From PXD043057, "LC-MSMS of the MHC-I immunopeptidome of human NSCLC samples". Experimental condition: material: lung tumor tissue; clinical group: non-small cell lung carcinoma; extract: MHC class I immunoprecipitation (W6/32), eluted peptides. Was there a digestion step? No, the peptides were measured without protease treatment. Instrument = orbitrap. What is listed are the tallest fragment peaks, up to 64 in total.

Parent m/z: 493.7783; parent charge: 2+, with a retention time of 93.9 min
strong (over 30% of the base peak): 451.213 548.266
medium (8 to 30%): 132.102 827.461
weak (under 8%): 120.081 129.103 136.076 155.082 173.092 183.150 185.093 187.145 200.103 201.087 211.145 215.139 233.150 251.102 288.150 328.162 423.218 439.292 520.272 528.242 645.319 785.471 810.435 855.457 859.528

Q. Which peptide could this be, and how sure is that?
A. RMYPPPLI - secure, 98%

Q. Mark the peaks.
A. y1 132.102, imm(Y) 136.076, int(PL-CO) 183.150, int(PL) 211.145, b2 288.150, a3 423.218, y4 439.292, b3 451.213, a4 520.272, b4 548.266, b5 645.319, a7 827.461, b7 855.457